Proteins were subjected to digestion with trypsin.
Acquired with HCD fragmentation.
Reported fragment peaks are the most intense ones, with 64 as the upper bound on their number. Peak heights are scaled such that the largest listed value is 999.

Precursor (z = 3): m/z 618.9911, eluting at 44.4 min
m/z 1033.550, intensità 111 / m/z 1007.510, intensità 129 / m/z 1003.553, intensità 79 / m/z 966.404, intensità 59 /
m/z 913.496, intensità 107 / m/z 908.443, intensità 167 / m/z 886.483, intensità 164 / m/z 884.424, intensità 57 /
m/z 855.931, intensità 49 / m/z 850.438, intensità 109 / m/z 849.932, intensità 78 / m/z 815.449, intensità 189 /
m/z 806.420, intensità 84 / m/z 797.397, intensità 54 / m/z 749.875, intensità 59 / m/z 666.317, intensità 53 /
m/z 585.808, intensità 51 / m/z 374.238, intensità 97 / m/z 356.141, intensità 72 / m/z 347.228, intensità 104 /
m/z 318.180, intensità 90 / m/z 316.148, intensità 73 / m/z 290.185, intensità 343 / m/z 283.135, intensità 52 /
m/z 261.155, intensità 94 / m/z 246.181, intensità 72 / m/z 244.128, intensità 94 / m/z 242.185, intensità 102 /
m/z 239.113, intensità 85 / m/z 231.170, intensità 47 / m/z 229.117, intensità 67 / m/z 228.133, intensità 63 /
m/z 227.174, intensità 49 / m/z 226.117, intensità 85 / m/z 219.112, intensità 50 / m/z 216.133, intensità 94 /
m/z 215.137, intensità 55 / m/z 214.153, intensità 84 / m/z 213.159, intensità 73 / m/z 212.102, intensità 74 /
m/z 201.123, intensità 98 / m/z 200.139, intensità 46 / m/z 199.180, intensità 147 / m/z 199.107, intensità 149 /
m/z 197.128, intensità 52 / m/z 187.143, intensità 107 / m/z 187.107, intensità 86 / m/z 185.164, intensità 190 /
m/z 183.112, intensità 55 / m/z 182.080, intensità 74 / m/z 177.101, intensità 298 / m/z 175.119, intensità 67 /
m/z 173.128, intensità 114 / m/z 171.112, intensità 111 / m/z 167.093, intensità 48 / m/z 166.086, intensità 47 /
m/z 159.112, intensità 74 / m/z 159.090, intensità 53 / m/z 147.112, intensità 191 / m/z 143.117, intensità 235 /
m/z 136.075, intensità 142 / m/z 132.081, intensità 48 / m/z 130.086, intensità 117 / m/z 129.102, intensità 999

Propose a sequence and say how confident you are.
[Carbamidomethyl]-VSLDVNHFAPEELTVK (confidence 0.90)

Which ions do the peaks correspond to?
a1	129.102
y1-NH3	130.086
y1	147.112
a2	216.133
b2-H2O	226.117
b2	244.128
y2	246.181
int(SLD)	316.148
y3	347.228
int(PEE)	356.141
y10++	585.808
y13++	749.875
y14++	806.420
y7	815.449
y15++	849.932
y15++ 13C	850.438
y8	886.483
y9	1033.550

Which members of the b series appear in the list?
b2.

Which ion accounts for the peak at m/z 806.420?
The m/z 806.420 peak is y14++, meaning the last 14 residues (LDVNHFAPEELTVK), charge 2+.